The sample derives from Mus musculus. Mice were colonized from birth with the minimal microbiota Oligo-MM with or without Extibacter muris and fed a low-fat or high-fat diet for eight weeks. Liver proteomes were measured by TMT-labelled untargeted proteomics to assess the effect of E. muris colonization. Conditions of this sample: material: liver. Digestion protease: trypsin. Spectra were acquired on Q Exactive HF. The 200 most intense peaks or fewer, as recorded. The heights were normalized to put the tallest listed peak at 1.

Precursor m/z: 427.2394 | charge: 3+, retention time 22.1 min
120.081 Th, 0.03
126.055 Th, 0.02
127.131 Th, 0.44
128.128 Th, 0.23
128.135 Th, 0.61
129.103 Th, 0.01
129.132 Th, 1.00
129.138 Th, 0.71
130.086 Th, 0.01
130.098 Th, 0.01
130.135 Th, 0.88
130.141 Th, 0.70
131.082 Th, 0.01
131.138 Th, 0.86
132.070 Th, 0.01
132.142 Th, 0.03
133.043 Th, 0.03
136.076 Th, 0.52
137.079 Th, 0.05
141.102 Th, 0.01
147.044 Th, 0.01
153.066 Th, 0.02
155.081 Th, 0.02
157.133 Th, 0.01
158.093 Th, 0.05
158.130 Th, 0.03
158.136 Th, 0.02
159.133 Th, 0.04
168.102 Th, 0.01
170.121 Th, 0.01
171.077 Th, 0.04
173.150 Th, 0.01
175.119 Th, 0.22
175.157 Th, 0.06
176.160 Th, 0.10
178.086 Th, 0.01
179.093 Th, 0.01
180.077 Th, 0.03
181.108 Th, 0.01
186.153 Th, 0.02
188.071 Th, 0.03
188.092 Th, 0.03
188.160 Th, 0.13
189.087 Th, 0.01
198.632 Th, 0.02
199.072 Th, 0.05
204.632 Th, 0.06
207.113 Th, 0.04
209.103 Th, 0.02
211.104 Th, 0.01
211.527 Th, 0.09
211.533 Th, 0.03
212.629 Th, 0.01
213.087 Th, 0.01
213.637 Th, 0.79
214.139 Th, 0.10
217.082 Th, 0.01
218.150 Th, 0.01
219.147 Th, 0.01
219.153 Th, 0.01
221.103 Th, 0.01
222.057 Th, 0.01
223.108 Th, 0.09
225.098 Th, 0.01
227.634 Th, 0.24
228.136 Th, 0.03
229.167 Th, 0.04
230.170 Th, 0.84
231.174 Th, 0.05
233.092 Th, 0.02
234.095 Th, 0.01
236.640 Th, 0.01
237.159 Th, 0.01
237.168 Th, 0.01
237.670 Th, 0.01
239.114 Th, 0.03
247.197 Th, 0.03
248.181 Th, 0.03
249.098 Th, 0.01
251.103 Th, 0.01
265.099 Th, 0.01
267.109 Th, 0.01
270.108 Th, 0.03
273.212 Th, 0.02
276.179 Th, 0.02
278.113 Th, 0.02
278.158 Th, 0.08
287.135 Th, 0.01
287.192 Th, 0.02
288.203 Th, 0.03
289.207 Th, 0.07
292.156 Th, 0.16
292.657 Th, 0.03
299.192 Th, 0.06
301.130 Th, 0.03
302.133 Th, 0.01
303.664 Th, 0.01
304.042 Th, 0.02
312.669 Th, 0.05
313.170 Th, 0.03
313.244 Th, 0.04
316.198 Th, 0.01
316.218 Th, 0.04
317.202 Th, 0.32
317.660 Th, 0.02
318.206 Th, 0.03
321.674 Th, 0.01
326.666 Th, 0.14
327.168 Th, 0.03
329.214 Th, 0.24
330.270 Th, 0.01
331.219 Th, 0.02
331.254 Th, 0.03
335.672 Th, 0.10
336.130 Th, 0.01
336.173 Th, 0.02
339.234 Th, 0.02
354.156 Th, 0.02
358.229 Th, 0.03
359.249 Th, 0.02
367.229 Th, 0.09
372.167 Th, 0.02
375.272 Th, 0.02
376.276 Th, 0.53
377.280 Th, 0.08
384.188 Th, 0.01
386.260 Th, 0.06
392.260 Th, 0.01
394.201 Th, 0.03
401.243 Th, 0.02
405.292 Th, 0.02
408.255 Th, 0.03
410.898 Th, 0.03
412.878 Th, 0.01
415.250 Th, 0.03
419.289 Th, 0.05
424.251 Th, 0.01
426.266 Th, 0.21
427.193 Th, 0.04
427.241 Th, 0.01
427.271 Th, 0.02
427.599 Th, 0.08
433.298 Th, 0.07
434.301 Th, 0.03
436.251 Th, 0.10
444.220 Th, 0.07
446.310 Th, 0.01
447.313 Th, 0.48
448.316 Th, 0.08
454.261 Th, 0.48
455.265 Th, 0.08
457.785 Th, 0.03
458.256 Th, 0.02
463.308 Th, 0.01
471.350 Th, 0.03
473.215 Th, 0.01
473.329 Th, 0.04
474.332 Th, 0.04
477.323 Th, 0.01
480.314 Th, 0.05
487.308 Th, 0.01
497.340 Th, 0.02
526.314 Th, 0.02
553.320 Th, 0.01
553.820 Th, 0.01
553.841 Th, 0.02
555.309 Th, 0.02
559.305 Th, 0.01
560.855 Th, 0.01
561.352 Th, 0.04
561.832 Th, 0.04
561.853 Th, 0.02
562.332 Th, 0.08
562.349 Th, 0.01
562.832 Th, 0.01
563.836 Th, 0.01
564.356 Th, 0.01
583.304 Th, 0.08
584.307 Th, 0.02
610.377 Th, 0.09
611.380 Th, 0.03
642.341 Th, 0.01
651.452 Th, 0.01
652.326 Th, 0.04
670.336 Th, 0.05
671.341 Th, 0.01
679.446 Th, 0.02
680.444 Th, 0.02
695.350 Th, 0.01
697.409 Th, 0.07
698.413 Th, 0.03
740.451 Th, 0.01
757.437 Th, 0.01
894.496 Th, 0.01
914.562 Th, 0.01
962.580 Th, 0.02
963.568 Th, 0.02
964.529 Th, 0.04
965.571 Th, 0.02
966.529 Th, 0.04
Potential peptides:
* (tmt)-SHESYAK(tmt), 99%
Modified residues: a TMT 6/10/11-plex tag on the N-terminus and a TMT 6/10/11-plex tag on K7 | Chemical formula: C51[13C]8H92N12[15N]2O17 | Calculated mass: 1278.6974 Da | Precursor error: -0.8 ppm | Explained intensity: 68% | Bond coverage: 6 of 6 | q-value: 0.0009 | Protein: Sarcosine dehydrogenase, mitochondrial (Sardh, Q99LB7) | Location: 461-467 | Taxon: Mus musculus | Residues the ladder does not order: none
Assigned peaks: 127.131 (tag reporter) | 128.128 (tag reporter) | 128.135 (tag reporter) | 129.132 (tag reporter) | 129.138 (tag reporter) | 130.135 (tag reporter) | 130.141 (tag reporter) | 131.138 (tag reporter) | 132.142 (tag reporter M+1) | 136.076 (imm. Y) | 137.079 (imm. Y M+1) | 189.087 (internal ES-CO) | 199.072 (internal ES-H2O) | 217.082 (internal ES) | 223.108 (internal SY-CO) | 227.634 (b2(2+)) | 228.136 (b2(2+) M+1) | 230.170 (whole tag) | 231.174 (whole tag M+1) | 233.092 (internal SY-H2O) | 234.095 (internal SY-H2O M+1) | 239.114 (internal HE-CO) | 249.098 (internal HE-H2O) | 251.103 (internal SY) | 267.109 (internal HE) | 289.207 (a1) | 292.156 (b3(2+)) | 292.657 (b3(2+) M+1) | 317.202 (b1) | 318.206 (b1 M+1) | 326.666 (b4-H2O(2+)) | 327.168 (b4-H2O(2+) M+1) | 335.672 (b4(2+)) | 336.173 (b4(2+) M+1) | 359.249 (y1-NH3) | 376.276 (y1) | 377.280 (y1 M+1) | 427.241 (precursor(3+)) | 436.251 (b2-H2O) | 447.313 (y2) | 448.316 (y2 M+1) | 454.261 (b2) | 455.265 (b2 M+1) | 555.309 (a3) | 583.304 (b3) | 584.307 (b3 M+1) | 610.377 (y3) | 611.380 (y3 M+1) | 642.341 (a4) | 652.326 (b4-H2O) | 670.336 (b4) | 671.341 (b4 M+1) | 697.409 (y4) | 698.413 (y4 M+1)